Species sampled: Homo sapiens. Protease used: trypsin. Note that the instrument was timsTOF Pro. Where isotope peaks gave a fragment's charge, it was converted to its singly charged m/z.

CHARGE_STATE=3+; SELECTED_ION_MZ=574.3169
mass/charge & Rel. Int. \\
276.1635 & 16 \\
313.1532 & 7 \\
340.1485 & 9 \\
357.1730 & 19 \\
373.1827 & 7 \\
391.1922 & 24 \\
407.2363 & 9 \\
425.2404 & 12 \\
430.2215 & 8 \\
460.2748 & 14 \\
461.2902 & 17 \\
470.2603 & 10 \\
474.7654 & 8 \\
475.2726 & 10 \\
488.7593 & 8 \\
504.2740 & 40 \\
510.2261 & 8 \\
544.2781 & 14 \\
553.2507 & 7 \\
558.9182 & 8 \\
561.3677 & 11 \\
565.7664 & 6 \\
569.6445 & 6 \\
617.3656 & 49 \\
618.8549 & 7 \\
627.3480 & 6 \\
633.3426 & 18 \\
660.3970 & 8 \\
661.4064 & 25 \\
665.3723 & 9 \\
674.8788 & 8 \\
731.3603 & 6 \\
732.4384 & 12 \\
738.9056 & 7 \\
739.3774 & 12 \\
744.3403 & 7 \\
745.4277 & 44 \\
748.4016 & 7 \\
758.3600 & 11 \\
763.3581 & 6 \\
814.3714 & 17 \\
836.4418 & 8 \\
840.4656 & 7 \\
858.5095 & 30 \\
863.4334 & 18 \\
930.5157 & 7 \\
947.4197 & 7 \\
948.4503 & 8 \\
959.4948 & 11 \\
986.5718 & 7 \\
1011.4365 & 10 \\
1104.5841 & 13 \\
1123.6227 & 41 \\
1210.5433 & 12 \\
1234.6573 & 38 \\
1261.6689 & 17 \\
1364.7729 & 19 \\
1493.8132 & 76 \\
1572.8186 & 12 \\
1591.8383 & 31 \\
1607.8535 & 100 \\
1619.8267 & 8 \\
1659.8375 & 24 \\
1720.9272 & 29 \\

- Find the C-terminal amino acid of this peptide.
  R = arginine.

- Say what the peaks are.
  {"y2+ +TR": 276.1635, "y3+ +D": 391.1922, "y4+ +L": 504.2740, "y5+ +L": 617.3656, "y6+ +Q": 745.4277, "y7+ +L": 858.5095, "y8+ +Q": 986.5718, "y9+ +H": 1123.6227, "y11+ +IQ": 1364.7729, "y12+ +E": 1493.8132, "y13+ +N": 1607.8535, "b3+ +LNE": 357.1730, "b4+ +I": 470.2603, "b7+ +QHQ": 863.4334, "b8++ +L": 488.7593, "b9+ +Q": 1104.5841, "y3-H2O+": 373.1827, "y10-NH3+": 1234.6573, "y12-NH3++": 738.9056, "b3-NH3+": 340.1485, "b8-NH3+": 959.4948, "b9-NH3++": 544.2781, "precursor+": 1720.9272}

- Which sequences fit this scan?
  LNEIQHQLQLLDTR
Assignment confidence: 99%

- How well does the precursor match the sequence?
  Against the calculated m/z of 574.3162, the error is +1.2 ppm.

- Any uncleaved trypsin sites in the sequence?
  It has none.